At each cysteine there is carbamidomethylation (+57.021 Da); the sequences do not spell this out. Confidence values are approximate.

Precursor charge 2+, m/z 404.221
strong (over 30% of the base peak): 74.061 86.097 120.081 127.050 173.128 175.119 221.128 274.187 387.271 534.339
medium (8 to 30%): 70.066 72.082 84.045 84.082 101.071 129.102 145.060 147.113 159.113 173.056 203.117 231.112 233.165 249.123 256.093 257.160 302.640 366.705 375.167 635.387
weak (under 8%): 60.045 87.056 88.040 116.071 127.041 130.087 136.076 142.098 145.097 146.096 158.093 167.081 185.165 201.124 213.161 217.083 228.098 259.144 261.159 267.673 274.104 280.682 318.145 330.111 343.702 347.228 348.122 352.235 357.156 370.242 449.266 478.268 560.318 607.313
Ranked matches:
  GDTFLVR (99%)
Elemental formula: C36H58N10O11
Theoretical neutral mass: 806.4287 Da
Bonds covered: 5 of 6
From protein: vesicle-fusing ATPase (EmuJ_000471600, A0A068XZ47)
Residues: 144-150
Organism: Echinococcus multilocularis
Neutral mass: 806.427 Da
Order not shown by the fragments: G1-D2
What each peak is: 72.082 (Imm-V), 74.061 (Imm-T), 86.097 (Imm-L/I), 88.040 (Imm-D), 120.081 (Imm-F), 145.060 (a2), 158.093 (y1-NH3), 173.056 (b2), 175.119 (y1), 185.165 (internal-LV-CO), 213.161 (internal-LV), 217.083 (internal-DT), 221.128 (internal-TF-CO), 231.112 (internal-TF-H2O), 233.165 (internal-FL-CO), 249.123 (internal-TF), 256.093 (b3-H2O), 257.160 (y2-NH3), 261.159 (internal-FL), 267.673 (y4++), 274.104 (b3), 274.187 (y2), 366.705 (y6-H2O++), 370.242 (y3-NH3), 387.271 (y3), 534.339 (y4), 635.387 (y5)

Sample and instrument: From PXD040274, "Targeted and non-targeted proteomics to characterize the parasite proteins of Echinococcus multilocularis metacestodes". Derived from Echinococcus multilocularis. Sample details: material: metacestode vesicle tissue; method: nanoLC C18, Q Exactive, data-dependent label-free. The peptides come from proteins digested with trypsin. Fragmentation was carried out by HCD.